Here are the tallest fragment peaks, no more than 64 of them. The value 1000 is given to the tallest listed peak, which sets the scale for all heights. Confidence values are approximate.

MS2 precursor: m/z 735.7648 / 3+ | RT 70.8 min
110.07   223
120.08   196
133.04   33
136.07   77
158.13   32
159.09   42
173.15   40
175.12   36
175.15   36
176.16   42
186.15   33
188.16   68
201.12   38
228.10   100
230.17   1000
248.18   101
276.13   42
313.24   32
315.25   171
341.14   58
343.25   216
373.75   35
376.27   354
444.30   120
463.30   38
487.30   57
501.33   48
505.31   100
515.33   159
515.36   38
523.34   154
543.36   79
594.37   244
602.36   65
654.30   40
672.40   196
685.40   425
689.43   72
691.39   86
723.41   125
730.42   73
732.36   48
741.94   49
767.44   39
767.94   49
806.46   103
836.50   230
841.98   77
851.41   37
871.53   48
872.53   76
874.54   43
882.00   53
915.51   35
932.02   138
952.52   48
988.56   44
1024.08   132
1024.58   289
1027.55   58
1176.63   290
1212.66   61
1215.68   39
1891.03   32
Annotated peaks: 376.27 is y(1), 523.34 is y(2), 594.37 is y(3), 723.41 is y(4), 836.50 is y(5), 1176.63 is y(8), 767.44 is y(9)²⁺, 932.02 is y(12)²⁺, 343.25 is b(1), 444.30 is b(2), 543.36 is b(3), 672.40 is b(4), 515.33 is b(5)²⁺, 685.40 is b(8)²⁺, 741.94 is b(9)²⁺, 806.46 is b(10)²⁺, 841.98 is b(11)²⁺, 915.51 is b(12)²⁺, 315.25 is a(1), 515.36 is a(3), 201.12 is internal-TV, 341.14 is internal-PQD, 487.30 is internal-EK(tmt), 654.30 is internal-PQDIEA, 120.08 is imm F, 230.17 is intact tag, 767.94 is y(9)²⁺ isotope
First choice: (tmt)-ITVEK(tmt)PQDIEAFK(tmt) 0.99
Modifications: a TMT 6/10/11-plex tag on the N-terminus, a TMT 6/10/11-plex tag on K5 and a TMT 6/10/11-plex tag on K13
Chemical formula: C93[13C]12H172N19[15N]3O28
Theoretical neutral mass: 2204.3025 Da
Error: -13.6 ppm
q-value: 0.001
Protein: Dihydrolipoyllysine-residue acetyltransferase component of pyruvate dehydrogenase complex, mitochondrial (Dlat, Q8BMF4)
Species: Mus musculus
Residues whose order the peaks leave open: P6-D8

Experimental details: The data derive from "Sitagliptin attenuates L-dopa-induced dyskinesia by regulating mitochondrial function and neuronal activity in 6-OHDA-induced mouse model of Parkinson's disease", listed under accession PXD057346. Sampled organism(s): Mus musculus. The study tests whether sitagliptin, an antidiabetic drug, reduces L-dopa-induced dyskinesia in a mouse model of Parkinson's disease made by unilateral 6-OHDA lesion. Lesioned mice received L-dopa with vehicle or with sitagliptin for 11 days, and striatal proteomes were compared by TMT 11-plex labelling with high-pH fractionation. The sample: run type: fraction series; material: striatum; mixed conditions: vehicle + L-dopa and sitagliptin + L-dopa; fraction: fraction 07. Protease used: trypsin. MS/MS on Orbitrap Exploris 240, fragmentation by HCD.